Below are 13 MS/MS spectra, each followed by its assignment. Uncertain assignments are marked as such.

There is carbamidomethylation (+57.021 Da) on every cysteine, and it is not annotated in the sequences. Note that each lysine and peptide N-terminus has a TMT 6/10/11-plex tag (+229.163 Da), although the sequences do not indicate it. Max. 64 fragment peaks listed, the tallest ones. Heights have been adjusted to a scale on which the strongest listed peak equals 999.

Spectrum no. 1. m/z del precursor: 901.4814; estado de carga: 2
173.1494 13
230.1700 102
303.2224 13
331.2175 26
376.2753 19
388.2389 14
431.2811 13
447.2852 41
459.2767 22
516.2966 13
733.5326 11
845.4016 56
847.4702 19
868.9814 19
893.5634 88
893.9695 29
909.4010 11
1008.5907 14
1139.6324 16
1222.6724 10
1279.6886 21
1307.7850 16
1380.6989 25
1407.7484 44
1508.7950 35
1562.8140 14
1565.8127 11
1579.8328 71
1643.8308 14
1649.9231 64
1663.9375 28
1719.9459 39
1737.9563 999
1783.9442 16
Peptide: TGAGM(+15.99)MDCKK
ID confidence: 0.85
Theoretical neutral mass: 1800.9505 Da
Protein's organism: Staphylococcus aureus
Ions assigned:
y1: 376.2753
y2: 733.5326
y3: 893.5634
y4: 1008.5907
y5: 1139.6324
b1: 331.2175
b2: 388.2389
b3: 459.2767
b4: 516.2966
b7: 909.4010
y6-CH4SO: 1222.6724
y7-CH4SO: 1279.6886
y9-CH4SO: 1407.7484
b7-CH4SO: 845.4016
a1: 303.2224
a3: 431.2811
intact tag: 230.1700

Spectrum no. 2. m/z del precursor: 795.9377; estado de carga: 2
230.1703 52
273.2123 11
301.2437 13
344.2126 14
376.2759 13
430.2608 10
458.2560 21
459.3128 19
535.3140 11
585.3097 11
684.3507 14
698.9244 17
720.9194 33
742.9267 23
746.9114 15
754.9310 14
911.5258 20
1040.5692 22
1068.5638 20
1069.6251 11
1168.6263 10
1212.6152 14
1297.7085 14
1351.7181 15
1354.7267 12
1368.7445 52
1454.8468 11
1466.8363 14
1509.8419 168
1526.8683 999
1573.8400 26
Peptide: NNPERVEM(+15.99)K
ID confidence: 0.90
Theoretical neutral mass: 1589.8601 Da
Protein's organism: Staphylococcus aureus
Ions assigned:
y1: 376.2759
b1: 344.2126
b2: 458.2560
b4: 684.3507
b7: 1068.5638
y2-CH4SO: 459.3128
y7-CH4SO: 1069.6251
a2: 430.2608
a7: 1040.5692
intact tag: 230.1703

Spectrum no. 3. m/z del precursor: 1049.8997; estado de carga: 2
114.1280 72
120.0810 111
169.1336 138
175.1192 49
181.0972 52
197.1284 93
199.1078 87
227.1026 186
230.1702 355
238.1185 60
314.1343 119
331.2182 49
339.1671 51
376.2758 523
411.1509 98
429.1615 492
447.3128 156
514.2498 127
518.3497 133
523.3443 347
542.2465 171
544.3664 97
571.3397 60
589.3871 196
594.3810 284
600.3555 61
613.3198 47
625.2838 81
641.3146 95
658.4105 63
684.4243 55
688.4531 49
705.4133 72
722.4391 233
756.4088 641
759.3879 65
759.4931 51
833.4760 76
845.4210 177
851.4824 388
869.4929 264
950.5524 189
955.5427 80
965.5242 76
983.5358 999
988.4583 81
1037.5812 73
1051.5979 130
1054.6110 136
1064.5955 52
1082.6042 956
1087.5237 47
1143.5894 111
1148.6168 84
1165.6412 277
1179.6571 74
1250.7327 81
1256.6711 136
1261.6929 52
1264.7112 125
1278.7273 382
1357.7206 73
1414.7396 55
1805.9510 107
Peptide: no peptide assigned

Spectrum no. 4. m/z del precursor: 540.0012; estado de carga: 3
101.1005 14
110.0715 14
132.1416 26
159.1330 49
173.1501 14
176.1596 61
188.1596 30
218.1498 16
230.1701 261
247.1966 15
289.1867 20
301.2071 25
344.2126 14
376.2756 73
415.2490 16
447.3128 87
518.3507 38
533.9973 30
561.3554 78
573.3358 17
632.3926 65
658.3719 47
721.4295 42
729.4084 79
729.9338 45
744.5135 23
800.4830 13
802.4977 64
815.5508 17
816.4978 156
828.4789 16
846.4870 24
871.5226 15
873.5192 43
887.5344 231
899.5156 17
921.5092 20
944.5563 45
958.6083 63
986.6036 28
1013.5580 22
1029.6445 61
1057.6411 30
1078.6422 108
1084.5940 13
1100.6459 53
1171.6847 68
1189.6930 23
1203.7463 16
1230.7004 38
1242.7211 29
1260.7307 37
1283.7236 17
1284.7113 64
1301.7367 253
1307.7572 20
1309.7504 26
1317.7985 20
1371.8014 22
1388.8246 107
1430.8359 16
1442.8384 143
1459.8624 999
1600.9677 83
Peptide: GGKALDQNK
ID confidence: 0.30
Ions assigned:
y1: 376.2756
y5: 846.4870
b2: 344.2126
b8: 1242.7211
y5-H2O: 828.4789
y6-H2O: 899.5156
p-H2O(3+): 533.9973
intact tag: 230.1701

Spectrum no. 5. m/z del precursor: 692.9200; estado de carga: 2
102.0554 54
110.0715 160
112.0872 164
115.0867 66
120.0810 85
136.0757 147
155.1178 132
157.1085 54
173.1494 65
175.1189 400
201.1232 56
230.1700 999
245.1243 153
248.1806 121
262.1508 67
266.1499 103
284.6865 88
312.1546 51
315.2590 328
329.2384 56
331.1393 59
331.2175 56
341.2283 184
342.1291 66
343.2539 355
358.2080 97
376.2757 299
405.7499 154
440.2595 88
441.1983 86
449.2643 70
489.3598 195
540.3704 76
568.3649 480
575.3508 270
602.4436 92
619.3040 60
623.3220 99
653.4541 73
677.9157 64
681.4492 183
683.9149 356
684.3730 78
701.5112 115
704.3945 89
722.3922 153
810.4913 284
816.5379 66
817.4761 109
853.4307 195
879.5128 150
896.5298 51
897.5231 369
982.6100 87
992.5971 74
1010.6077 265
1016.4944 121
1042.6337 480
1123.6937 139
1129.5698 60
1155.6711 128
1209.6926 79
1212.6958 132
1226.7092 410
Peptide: none found

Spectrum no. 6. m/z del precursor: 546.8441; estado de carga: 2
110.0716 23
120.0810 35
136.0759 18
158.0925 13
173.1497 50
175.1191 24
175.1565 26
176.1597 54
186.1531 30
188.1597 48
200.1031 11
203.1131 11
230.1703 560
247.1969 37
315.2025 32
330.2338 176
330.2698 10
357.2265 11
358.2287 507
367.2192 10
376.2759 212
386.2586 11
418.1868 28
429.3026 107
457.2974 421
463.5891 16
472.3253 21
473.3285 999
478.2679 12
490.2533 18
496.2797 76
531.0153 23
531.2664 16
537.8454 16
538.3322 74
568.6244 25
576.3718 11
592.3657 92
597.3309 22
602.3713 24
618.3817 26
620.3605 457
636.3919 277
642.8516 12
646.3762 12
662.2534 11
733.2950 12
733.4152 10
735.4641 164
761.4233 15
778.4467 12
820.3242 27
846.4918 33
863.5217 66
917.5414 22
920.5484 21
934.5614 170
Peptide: no reliable match

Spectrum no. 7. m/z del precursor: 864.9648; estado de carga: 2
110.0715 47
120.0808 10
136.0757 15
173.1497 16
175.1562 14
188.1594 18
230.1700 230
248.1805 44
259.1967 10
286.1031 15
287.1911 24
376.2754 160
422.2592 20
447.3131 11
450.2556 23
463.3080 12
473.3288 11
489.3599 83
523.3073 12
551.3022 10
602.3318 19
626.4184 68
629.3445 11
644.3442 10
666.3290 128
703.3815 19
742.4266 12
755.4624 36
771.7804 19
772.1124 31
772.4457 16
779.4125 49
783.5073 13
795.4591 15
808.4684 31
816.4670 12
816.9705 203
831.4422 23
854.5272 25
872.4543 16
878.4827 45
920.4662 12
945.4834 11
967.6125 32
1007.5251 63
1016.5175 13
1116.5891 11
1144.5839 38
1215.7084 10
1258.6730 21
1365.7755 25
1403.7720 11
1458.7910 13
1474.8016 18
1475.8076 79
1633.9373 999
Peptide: unidentified

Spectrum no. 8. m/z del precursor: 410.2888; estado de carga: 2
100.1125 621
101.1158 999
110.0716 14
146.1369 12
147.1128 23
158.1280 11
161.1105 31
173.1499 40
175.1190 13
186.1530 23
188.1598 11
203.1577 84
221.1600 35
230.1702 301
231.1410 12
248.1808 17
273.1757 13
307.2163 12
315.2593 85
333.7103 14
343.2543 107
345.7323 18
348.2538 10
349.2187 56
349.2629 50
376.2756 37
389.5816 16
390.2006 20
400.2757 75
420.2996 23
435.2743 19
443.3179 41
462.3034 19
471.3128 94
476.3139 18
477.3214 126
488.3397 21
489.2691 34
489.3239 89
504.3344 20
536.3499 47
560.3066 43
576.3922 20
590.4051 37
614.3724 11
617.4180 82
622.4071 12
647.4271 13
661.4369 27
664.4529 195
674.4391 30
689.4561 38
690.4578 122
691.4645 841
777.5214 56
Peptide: not identified

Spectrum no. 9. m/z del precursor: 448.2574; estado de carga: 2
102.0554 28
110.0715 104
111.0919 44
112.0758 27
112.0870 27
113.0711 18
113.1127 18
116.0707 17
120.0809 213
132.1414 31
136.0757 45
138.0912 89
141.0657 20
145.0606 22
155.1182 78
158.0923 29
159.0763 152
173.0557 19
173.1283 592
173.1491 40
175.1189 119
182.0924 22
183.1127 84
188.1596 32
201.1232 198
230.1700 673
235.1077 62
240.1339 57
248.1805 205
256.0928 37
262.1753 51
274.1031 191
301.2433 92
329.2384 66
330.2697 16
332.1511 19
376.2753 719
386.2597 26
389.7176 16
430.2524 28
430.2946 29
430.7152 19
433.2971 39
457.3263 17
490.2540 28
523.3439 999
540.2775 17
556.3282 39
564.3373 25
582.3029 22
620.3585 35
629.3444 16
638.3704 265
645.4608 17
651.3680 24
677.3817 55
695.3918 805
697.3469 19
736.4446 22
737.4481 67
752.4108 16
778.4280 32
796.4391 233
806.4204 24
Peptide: unknown

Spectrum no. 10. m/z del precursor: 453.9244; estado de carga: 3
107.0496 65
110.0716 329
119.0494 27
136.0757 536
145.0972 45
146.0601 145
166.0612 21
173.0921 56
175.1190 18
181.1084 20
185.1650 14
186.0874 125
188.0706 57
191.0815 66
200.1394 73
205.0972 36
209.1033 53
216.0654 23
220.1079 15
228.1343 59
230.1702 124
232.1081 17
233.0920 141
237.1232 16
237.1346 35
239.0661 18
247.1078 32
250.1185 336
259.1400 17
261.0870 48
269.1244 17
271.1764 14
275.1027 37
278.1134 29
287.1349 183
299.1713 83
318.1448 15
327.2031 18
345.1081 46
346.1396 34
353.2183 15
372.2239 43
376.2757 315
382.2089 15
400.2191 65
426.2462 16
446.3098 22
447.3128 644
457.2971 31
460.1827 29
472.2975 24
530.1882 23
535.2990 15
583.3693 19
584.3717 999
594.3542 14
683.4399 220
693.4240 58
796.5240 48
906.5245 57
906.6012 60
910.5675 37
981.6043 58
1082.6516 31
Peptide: unidentified

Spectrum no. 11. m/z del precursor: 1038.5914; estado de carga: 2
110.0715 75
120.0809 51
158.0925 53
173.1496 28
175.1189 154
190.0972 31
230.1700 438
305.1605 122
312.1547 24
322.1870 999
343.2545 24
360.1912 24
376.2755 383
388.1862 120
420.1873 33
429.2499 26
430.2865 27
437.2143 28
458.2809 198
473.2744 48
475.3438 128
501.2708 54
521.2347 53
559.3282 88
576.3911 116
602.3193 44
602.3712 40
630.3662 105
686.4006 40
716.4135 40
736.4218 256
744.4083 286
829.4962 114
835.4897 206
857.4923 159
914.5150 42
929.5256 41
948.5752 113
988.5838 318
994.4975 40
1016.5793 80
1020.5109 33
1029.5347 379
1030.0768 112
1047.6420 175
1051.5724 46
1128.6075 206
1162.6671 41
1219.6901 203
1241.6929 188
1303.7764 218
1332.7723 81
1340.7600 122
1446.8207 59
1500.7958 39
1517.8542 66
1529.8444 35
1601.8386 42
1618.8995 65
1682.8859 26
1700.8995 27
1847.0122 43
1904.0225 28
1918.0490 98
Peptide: not identified

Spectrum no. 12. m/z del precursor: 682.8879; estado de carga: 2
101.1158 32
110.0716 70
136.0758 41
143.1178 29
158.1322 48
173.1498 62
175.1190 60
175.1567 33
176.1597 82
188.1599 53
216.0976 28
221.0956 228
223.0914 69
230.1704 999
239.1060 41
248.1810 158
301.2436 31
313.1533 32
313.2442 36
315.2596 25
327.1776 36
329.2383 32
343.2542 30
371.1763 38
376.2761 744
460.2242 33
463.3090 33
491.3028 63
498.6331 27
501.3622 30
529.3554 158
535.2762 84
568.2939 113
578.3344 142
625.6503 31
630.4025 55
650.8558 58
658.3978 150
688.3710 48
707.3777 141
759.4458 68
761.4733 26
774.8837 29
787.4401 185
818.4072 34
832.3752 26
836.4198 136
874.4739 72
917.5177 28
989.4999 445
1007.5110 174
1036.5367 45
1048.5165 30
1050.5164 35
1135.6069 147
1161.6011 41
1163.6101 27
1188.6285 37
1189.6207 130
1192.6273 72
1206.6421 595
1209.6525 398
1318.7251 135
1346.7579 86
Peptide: VTVEDESK
ID confidence: 0.25
Other possibilities: VTVEEDSK (confidence 0.15)
The order of two neighbouring residues is in doubt.
Ions assigned under the best match:
y1: 376.2761
y2: 463.3090
y4: 707.3777
y5: 836.4198
y7: 1036.5367
b1: 329.2383
b3: 529.3554
b4: 658.3978
b7: 989.4999
y5-H2O: 818.4072
a1: 301.2436
a3: 501.3622
a4: 630.4025
intact tag: 230.1704

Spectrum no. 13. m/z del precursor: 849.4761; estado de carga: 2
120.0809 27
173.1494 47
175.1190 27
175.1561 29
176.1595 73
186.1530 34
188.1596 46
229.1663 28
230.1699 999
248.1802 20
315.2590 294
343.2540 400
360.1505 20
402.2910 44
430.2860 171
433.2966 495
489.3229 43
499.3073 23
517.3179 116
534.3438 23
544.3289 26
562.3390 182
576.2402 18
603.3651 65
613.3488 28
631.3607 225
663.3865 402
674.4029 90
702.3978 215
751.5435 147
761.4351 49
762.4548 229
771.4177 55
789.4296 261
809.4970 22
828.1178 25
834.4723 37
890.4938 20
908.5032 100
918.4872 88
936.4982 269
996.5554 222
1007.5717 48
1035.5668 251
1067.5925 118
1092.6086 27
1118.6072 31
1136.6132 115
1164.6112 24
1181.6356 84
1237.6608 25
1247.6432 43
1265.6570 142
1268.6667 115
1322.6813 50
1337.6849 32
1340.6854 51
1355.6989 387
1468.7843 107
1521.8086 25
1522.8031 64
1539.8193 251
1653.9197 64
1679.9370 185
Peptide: unassigned

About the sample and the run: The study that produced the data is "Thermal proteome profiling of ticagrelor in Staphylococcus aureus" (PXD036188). Source species: Staphylococcus aureus. The digesting enzyme was trypsin. Source instrument: Q Exactive.